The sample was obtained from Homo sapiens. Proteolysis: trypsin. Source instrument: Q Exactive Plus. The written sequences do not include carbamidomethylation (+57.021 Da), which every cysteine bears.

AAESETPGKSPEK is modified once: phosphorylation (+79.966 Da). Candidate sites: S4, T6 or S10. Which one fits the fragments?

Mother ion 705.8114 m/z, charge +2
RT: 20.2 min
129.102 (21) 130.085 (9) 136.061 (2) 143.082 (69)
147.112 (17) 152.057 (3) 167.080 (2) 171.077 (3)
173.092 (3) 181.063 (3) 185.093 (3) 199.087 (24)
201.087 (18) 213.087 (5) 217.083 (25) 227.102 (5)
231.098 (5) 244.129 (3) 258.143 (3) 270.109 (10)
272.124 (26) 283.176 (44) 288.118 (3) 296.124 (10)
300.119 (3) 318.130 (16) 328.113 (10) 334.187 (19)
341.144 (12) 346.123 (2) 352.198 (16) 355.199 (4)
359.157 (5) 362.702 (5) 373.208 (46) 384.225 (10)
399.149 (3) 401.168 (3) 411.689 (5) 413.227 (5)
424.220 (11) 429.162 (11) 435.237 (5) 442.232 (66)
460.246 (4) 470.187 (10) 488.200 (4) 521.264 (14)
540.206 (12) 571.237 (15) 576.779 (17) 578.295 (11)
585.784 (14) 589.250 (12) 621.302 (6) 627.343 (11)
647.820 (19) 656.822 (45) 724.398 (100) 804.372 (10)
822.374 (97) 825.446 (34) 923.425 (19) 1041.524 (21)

Judged by y4 at 540.206, b6 at 589.250 and y7 at 822.374, the fit is to S10 and not to T6. The modification must be on S10, not on S4, to fit b6 at 589.250, y7 at 822.374 and y8 at 923.425. The site is S10, and the peptide is written AAESETPGKS(+79.97)PEK.

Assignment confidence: 99%
Peak identities: 129.102 = y1-H2O; 130.085 = y1-NH3; 143.082 = b2; 147.112 = y1; 173.092 = internal AE-CO; 201.087 = internal AE; 213.087 = internal ET-H2O; 217.083 = internal ES; 227.102 = internal PE; 231.098 = internal ET; 244.129 = a3; 258.143 = y2-H2O; 270.109 = internal AES-H2O; 272.124 = b3; 283.176 = internal PGK; 288.118 = internal AES; 300.119 = internal SET-H2O; 318.130 = internal SET; 328.113 = internal ESE-H2O; 341.144 = b4-H2O; 346.123 = internal ESE; 355.199 = y3-H2O; 359.157 = b4; 362.702 = y7-H3PO4++; 373.208 = y3; 384.225 = internal TPGK; 411.689 = y7++; 413.227 = y8-H3PO4++; 442.232 = y4-H3PO4; 470.187 = b5-H2O; 488.200 = b5; 521.264 = y10-H3PO4++; 540.206 = y4; 571.237 = b6-H2O; 585.784 = y11-H3PO4++; 589.250 = b6; 621.302 = y12-H3PO4++; 627.343 = y6-H3PO4; 656.822 = prec-H3PO4++; 724.398 = y7-H3PO4; 804.372 = y7-H2O; 822.374 = y7; 825.446 = y8-H3PO4; 923.425 = y8; 1041.524 = y10-H3PO4